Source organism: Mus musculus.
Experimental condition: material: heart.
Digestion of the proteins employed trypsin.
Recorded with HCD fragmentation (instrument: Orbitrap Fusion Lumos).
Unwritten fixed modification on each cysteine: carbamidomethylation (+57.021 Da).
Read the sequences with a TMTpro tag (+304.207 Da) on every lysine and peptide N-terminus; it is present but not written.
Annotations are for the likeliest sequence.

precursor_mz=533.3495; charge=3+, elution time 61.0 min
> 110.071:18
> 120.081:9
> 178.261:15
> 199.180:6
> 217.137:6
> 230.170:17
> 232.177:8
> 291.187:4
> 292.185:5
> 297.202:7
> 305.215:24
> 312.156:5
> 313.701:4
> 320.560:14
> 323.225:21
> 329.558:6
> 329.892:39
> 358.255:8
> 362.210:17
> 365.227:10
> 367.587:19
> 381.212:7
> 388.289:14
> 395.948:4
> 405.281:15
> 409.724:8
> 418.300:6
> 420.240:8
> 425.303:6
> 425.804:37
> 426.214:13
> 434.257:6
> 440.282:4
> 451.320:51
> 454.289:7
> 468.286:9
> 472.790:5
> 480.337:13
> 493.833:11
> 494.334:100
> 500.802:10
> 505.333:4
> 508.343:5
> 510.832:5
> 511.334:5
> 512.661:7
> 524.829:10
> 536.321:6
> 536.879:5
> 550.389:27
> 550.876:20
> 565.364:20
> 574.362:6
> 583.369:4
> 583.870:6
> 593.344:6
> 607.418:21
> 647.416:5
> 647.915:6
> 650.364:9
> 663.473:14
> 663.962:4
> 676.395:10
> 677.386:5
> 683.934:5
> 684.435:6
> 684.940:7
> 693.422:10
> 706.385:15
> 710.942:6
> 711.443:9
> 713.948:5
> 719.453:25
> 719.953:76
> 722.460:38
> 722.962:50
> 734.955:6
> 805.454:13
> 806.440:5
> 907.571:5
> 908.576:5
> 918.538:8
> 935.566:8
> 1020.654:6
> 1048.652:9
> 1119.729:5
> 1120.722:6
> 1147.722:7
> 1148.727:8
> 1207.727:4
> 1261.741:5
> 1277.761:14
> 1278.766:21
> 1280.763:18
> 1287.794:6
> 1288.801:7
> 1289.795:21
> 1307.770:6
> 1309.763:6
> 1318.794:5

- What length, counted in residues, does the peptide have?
  It has 8 residues.

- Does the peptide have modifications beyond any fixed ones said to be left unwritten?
  No, none to report.

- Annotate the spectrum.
  451.320 (y1 +K), 550.389 (y2 +V), 663.473 (y3 +I), 362.210 (b3^2 +FRD), 935.566 (b5 +VI), 468.286 (b5^2), 1048.652 (b6 +I), 524.829 (b6^2), 1147.722 (b7 +V), 574.362 (b7^2), 706.385 (b3-NH3), 805.454 (b4-NH3), 918.538 (b5-NH3), 907.571 (a5), 1020.654 (a6), 1119.729 (a7), 120.081 (F immonium), 305.215 (cleaved tag), 908.576 (a5 iso1), 1120.722 (a7 iso1), 1148.727 (b7 iso1)

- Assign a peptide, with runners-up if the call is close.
  FRDVIIVK (confidence 95%)